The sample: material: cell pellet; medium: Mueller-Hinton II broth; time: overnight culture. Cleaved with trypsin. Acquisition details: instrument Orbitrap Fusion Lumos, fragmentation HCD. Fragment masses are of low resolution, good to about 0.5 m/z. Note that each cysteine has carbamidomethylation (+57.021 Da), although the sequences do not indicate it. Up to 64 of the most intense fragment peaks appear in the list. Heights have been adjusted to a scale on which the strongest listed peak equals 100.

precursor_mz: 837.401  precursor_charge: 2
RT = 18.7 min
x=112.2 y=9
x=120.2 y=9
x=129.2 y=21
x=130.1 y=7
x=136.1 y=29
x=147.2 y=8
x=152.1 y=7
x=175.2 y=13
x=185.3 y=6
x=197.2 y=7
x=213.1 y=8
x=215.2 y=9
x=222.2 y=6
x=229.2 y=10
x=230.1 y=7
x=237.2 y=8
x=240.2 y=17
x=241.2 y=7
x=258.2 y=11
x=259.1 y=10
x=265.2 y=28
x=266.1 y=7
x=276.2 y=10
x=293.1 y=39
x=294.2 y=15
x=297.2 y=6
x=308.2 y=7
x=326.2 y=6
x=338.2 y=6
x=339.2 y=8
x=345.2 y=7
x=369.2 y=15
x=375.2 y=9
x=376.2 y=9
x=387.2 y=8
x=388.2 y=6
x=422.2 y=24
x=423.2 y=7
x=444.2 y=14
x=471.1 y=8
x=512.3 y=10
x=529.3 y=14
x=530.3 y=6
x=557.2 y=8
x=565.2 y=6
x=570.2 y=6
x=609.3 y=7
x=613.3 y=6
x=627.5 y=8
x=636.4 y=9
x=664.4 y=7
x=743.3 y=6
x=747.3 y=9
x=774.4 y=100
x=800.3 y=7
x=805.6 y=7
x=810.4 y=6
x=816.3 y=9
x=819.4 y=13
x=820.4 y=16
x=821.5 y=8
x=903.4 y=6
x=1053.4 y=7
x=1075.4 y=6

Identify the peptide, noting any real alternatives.
(-17.03)-QKFGINENM(+15.99)THVEK
P(correct): 0.99
Runners-up: none close

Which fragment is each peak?
* 120.2 = imm F
* 129.2 = y(1)-H2O
* 147.2 = y(1)
* 222.2 = b(2)-H2O
* 240.2 = b(2)
* 258.2 = y(2)-H2O
* 276.2 = y(2)
* 369.2 = b(3)-H2O
* 375.2 = y(3)
* 387.2 = b(3)
* 444.2 = b(4)
* 512.3 = y(4)
* 529.3 = a(5)
* 557.2 = b(5)
* 613.3 = y(5)
* 743.3 = y(6)-NH3
* 800.3 = b(7)

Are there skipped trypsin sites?
1, C-terminal to K2.

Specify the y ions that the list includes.
y1, y2, y3, y4 and y5.